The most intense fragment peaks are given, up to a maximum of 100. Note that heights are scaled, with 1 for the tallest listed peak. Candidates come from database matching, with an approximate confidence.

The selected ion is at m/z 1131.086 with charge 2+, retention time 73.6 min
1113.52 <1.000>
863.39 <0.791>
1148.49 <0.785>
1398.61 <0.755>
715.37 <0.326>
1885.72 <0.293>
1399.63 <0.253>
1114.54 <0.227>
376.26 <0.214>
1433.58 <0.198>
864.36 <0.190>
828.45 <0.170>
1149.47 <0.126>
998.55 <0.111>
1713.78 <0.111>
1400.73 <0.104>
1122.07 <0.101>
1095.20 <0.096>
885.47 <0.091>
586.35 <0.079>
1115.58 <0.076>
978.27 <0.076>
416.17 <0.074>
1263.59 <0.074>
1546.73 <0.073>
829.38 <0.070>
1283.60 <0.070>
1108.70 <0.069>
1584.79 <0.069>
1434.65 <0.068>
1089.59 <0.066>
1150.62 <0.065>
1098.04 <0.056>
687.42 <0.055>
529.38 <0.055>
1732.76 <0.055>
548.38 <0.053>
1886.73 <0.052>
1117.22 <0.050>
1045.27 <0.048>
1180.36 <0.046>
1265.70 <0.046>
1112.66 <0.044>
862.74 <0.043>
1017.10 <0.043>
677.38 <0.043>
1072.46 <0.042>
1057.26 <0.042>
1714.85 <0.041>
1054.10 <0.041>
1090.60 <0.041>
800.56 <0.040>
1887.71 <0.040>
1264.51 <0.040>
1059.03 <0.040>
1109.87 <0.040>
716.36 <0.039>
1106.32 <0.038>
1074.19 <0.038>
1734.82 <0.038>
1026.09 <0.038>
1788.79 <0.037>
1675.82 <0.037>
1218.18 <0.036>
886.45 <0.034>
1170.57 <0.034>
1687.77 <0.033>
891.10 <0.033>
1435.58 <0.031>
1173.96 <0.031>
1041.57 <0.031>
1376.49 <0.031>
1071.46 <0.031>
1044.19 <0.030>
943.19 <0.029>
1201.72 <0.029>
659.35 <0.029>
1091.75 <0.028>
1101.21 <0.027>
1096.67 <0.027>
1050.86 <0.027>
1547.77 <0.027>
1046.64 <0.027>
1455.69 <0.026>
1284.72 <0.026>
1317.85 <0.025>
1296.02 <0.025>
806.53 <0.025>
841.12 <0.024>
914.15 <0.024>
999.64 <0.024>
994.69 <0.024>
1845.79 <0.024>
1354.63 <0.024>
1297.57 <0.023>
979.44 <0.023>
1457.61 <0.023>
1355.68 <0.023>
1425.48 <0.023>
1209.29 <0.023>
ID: (+229.16)-GELGEIGLDGLDGEEGDK(+229.16) (firm)
Elemental formula: C90[13C]8H159N21[15N]2O37 | Monoisotopic mass: 2260.1476 Da | Explained intensity: 77% | Bonds covered: 15 of 17 | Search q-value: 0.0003 | From protein: Collagen alpha-3(VI) chain (Col6a3, E9PWQ3) | Protein positions: 2101-2118 | Protein's organism: Mus musculus
What each peak is:
376.26,y1
416.17,b2
529.38,b3
548.38,y3
586.35,b4
659.35,y4-H2O
677.38,y4
687.42,a5
715.37,b5
716.36,b5 isotope
828.45,b6
829.38,b6 isotope
863.39,y6
864.36,y6 isotope
885.47,b7
886.45,b7 isotope
978.27,y7
979.44,y7 isotope
998.55,b8
999.64,b8 isotope
1113.52,b9
1114.54,b9 isotope
1122.07,precursor-H2O 2+
1148.49,y9
1149.47,y9 isotope
1170.57,b10
1263.59,y10
1264.51,y10 isotope
1265.70,b11-H2O
1283.60,b11
1284.72,b11 isotope
1398.61,b12
1399.63,b12 isotope
1433.58,y12
1434.65,y12 isotope
1455.69,b13
1546.73,y13
1547.77,y13 isotope
1584.79,b14
1675.82,y14
1713.78,b15
1732.76,y15
1845.79,y16
1885.72,b17
1886.73,b17 isotope

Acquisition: Taxonomy: Mus musculus. Digestion was done with trypsin. The mass spectrometer used was LTQ Orbitrap Velos, with CID as the fragmentation method. The fragment scans are low resolution (about ±0.5 m/z).